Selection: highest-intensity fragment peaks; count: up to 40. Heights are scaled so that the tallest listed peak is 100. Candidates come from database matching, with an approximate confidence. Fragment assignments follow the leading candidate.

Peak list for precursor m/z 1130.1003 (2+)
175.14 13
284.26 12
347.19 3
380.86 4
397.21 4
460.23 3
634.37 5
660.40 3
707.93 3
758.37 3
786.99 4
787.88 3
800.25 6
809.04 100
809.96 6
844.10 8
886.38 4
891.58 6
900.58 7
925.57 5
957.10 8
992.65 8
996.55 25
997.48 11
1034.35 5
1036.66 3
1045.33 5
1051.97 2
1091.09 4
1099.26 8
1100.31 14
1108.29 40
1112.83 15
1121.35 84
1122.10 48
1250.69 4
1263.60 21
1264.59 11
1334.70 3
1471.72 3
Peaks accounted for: 175.14 y1, 284.26 b3, 347.19 y3, 397.21 b4, 460.23 y4, 634.37 y11^2, 660.40 y6, 707.93 y12^2, 758.37 y13^2, 809.04 y14^2, 844.10 b15^2, 900.58 b16^2, 925.57 y8, 957.10 b17^2, 996.55 y9, 997.48 y9 isotope, 1045.33 y18^2, 1121.35 prec-18^2, 1250.69 y11-17, 1263.60 b11, 1264.59 b11 isotope, 1334.70 b12, 1471.72 b13
Hits:
1) GLLLMDTTFRDAHQSLLATR	99%
Calculated mass: 2258.1841 Da
Error: +0.8 ppm
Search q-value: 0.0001

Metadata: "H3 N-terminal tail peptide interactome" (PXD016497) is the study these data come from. Species sampled: Xenopus laevis. The sample: material: egg extract; extract: biotinylated H3.3 N-terminal tail peptide pull-down, streptavidin beads. Protein digestion was performed with trypsin. Data were collected with HCD fragmentation on Orbitrap Fusion. Fragment masses are of low resolution, good to about 0.5 m/z.